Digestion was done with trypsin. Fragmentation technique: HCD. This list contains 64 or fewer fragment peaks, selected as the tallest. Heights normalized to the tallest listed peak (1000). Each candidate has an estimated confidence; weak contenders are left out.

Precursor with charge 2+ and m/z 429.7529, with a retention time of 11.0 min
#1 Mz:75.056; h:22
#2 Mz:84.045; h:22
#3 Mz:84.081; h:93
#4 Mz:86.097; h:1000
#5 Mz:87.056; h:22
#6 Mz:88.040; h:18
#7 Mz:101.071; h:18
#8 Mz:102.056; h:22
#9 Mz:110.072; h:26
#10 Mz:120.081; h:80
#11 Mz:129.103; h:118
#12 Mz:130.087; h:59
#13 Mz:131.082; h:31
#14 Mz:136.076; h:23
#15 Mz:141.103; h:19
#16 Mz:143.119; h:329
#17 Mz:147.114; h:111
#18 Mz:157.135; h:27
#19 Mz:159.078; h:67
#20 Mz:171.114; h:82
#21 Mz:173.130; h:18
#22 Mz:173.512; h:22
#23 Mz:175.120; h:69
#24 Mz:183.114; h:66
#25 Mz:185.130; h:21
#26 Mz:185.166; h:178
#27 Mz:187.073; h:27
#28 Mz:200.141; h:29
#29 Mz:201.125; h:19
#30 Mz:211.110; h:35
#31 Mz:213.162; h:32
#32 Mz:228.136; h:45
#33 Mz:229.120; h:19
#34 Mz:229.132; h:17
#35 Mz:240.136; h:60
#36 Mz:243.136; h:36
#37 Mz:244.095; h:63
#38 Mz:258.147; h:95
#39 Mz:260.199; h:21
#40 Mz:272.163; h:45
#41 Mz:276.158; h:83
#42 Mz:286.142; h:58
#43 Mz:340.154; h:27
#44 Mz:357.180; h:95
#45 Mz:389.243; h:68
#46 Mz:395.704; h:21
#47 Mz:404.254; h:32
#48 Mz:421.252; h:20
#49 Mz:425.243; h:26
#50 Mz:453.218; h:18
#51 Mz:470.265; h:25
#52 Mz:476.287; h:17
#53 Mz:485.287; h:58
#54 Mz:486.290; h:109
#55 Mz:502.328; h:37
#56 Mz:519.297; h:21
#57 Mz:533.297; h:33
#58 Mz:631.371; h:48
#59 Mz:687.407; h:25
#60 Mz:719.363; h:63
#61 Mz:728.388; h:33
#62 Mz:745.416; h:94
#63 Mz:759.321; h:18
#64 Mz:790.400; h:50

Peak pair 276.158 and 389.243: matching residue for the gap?
gap=113.085; residue=leucine or isoleucine (L/I); residue mass=113.084

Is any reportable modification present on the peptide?
Negative.

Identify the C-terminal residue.
K, lysine.

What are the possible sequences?
  LNELIEK (99%)

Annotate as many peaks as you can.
[(84.05, "imm(E-18)"), (84.08, "imm(K-17)"), (86.10, "imm(L/I)"), (87.06, "imm(N)"), (102.06, "imm(E)"), (129.10, "y1-18"), (130.09, "y1-17"), (147.11, "y1"), (200.14, "a2"), (211.11, "b2-17"), (228.14, "b2"), (243.14, "EL internal"), (244.10, "NE internal"), (258.15, "y2-18"), (276.16, "y2"), (340.15, "b3-17"), (357.18, "b3"), (389.24, "y3"), (470.27, "b4"), (502.33, "y4"), (631.37, "y5"), (728.39, "y6-17"), (745.42, "y6")]

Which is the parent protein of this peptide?
Structure-specific endonuclease subunit SLX4 (SLX4, Q12098), residues 710 to 716 (not unique: other genes encoding it, 1).